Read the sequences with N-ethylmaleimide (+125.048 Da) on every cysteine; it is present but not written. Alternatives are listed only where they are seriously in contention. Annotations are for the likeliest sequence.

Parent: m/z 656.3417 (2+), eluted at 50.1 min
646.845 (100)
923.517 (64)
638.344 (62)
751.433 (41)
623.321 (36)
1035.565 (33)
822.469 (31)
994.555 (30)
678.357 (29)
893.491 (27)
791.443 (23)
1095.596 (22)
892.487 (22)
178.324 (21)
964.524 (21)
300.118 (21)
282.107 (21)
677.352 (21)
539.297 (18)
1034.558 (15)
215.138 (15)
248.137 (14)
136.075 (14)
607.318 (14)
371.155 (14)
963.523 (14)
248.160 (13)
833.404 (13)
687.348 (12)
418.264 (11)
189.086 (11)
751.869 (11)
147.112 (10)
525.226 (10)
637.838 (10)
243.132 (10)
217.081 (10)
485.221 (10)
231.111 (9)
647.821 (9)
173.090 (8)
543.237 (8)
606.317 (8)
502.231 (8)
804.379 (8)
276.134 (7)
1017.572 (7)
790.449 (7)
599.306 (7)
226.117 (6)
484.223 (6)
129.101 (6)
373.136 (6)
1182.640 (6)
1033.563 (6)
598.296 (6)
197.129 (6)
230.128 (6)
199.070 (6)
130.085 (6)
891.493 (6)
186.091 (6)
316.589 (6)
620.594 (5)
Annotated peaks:
  923.517 y9
  638.344 y6
  751.433 y7
  822.469 y8
  994.555 y10
  1095.596 y11
  300.118 b3-H2O
  539.297 y11-H2O++
  136.075 Imm-Y
  371.155 b4-H2O
  248.160 y2
  418.264 y4
  189.086 a2
  147.112 y1
  217.081 b2
  647.821 prec-NH3++
  543.237 b6-H2O
  129.101 y1-H2O
  199.070 b2-H2O
  130.085 y1-NH3
Candidates, best first:
- DTTATALGYGITK (prob. 0.99)
Molecular formula: C57H94N14O21; Precursor mass error: -2.2 ppm; Bonds covered: 9 of 12; Observed mass: 1310.669 Da; Peptide ends: one end was not made by the enzyme

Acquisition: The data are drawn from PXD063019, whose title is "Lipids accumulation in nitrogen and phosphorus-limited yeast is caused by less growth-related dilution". The study's record names Yarrowia lipolytica and Rhodotorula toruloides. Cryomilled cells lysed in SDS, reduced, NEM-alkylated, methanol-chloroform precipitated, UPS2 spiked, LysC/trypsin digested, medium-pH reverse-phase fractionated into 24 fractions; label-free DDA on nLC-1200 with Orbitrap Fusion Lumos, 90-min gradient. Digestion was done with trypsin. Ion dissociation was performed by HCD.